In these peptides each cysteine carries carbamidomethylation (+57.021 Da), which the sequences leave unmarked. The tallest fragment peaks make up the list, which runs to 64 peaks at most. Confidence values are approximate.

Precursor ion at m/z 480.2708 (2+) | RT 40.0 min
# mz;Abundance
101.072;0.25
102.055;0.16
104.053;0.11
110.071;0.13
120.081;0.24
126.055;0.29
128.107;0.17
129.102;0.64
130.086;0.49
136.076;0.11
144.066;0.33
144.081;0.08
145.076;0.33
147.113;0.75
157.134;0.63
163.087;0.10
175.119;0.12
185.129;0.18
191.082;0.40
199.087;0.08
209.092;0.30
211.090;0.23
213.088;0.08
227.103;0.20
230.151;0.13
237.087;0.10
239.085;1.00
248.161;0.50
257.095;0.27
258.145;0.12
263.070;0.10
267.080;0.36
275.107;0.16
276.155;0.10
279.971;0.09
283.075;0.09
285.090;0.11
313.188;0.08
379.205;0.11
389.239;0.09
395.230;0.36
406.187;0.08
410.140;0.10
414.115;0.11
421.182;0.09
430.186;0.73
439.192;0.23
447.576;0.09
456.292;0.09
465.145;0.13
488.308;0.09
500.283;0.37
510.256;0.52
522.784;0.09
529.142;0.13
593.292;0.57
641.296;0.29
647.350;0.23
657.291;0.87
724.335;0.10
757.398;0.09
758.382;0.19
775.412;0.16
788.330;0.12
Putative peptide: AIQFPNAAK
Confidence in the match: confident, 98%
Modified residues: none
Molecular formula: C44H70N12O12
Precursor mass error: +3.6 ppm
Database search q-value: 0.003
Order not fixed by the main ion series: A1-I2, P5-A8
Peak labels: 101.072 = imm. Q, 120.081 = imm. F, 129.102 = y1-H2O, 130.086 = y1-NH3, 147.113 = y1, 157.134 = a2, 185.129 = b2, 313.188 = b3, 500.283 = y5, 647.350 = y6, 758.382 = y7-NH3, 775.412 = y7

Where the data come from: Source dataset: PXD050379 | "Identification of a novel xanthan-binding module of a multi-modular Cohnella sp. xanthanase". Taxonomy: Cohnella sp. Sample conditions: strain: 56 VKM B-36720; genome: JAZDQE000000000; material: culture supernatant (secretome); extract: in-gel tryptic digest. Digestion was done with trypsin. Setup: Q Exactive HF, HCD.